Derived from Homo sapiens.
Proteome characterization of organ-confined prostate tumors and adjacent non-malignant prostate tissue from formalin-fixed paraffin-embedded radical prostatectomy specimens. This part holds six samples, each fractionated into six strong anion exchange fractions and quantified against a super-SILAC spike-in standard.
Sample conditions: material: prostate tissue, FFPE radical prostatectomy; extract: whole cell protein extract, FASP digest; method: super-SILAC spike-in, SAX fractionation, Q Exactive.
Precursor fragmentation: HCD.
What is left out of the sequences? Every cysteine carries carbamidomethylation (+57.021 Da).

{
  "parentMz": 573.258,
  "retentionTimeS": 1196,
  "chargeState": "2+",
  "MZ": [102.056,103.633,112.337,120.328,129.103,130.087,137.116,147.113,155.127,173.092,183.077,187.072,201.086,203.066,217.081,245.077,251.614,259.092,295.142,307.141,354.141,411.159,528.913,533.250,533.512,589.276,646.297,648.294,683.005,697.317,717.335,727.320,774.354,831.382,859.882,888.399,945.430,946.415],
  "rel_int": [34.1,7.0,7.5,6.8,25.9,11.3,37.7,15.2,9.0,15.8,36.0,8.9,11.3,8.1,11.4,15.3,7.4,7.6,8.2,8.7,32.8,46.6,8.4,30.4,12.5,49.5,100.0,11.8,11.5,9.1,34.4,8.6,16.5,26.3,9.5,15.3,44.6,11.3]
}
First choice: EAGGGGAGPGGACK, 99%
PTMs: only the fixed ones
Molecular formula: C44H72N16O18S
Calculated monoisotopic mass: 1144.4931 Da
Matched intensity: 68%
Cleavages seen: 9 of 13
Protein: Heterogeneous nuclear ribonucleoprotein U-like protein 2 (HNRNPUL2, Q1KMD3)
Taxon: Homo sapiens
Precursor neutral mass: 1144.501 Da
Residues the ladder does not order: E1-A2, P9-A12
Identified fragments: 102.056 = a1 | 129.103 = y1-H2O | 130.087 = y1-NH3 | 147.113 = y1 | 173.092 = a2 | 183.077 = b2-H2O | 201.086 = b2 | 307.141 = y2 | 354.141 = b5-H2O | 411.159 = b6-H2O | 589.276 = y6 | 646.297 = y7 | 717.335 = y8 | 774.354 = y9 | 831.382 = y10 | 888.399 = y11 | 945.430 = y12